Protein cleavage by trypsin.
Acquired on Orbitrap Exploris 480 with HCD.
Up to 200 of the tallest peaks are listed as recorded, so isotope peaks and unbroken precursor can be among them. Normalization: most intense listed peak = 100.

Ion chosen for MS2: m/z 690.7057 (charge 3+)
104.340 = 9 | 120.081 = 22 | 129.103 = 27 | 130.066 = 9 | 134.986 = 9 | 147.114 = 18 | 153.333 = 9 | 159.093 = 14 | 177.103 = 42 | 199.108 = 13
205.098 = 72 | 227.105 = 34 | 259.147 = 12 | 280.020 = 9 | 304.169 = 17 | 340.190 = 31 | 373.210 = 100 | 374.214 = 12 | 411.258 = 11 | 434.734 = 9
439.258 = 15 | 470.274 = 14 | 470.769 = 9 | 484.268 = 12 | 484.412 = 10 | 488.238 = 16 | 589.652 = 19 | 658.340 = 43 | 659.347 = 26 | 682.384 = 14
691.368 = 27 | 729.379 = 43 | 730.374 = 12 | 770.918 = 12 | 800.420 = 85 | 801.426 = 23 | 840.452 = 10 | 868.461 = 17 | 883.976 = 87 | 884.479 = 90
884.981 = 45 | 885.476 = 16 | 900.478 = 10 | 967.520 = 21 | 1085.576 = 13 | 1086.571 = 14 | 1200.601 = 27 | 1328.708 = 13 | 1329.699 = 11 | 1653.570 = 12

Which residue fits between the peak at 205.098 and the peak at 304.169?
The distance between the peaks is 99.071, which fits the residue mass of valine (V), 99.068.

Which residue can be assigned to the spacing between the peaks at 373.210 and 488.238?
The two peaks differ by 115.028; this matches aspartate (D), residue mass 115.027.

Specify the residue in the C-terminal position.
Residue: lysine (K).

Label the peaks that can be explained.
147.114 y(1) +K; 373.210 y(3) +PE; 488.238 y(4) +D; 658.340 y(6) +GL; 729.379 y(7) +A; 800.420 y(8) +A; 1085.576 y(10) +WV; 1200.601 y(11) +D; 1328.708 y(12) +K; 770.918 y(14)++ +LV; 883.976 y(16)++ +PE; 589.652 y(16)+++; 205.098 b(2) +GF; 304.169 b(3) +V; 129.103 y(1)-H2O; 130.066 y(2)-NH3++; 967.520 b(9)-H2O; 484.268 b(9)-H2O++; 840.452 b(16)-H2O++; 177.103 a(2); 199.108 internal PE-CO; 227.105 internal PE; 340.190 internal PEL; 439.258 internal VPEL; 682.384 internal PELVKD; 120.081 imm(F); 159.093 imm(W); 374.214 y(3) isotope; 659.347 y(6) isotope; 801.426 y(8) isotope; 884.479 y(16)++ isotope; 884.981 y(16)++ 2nd isotope; 885.476 y(16)++ 3rd isotope; 1086.571 y(10) isotope

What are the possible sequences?
GFVPELVKDWVAAGLDPEK (prob. 99%)